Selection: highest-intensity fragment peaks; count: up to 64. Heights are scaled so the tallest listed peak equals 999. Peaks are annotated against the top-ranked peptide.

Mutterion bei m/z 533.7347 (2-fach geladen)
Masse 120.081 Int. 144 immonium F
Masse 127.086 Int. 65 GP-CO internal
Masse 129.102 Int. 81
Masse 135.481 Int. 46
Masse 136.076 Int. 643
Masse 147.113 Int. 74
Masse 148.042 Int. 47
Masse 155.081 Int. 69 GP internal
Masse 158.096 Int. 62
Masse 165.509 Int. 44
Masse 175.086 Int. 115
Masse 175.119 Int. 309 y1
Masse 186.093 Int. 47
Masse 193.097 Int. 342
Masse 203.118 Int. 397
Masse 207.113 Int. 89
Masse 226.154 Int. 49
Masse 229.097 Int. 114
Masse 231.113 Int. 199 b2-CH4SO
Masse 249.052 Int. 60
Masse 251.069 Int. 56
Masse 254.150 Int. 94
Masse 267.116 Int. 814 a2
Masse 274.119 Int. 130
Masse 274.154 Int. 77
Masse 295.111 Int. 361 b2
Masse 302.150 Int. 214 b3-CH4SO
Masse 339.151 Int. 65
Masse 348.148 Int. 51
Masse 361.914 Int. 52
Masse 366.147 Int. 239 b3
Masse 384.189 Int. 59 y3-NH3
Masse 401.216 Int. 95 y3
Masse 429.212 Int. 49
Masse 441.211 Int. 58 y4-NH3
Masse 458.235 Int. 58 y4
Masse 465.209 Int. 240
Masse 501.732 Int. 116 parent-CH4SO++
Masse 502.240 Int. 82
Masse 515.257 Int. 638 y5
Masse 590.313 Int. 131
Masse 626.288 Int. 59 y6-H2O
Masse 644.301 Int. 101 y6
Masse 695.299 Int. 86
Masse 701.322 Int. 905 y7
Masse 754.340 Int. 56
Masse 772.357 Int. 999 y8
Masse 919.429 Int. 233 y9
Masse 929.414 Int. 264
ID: M[Oxidation]FAGEGGPER, probability 0.99
Modifications: oxidation on M1
Molecular formula: C44H67N13O16S
Precursor error: -0.1 ppm
Backbone bonds with an ion: 8 of 9
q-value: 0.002
From protein: Fused isobutyryl-CoA mutase (icmF, A0A918UQH5)
Residues: 573-582
Organism: Echinicola pacifica
Observed mass: 1065.455 Da
Order not fixed by the main ion series: P8-E9

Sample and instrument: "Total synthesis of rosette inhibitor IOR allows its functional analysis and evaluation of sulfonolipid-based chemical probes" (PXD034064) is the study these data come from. Protease: trypsin.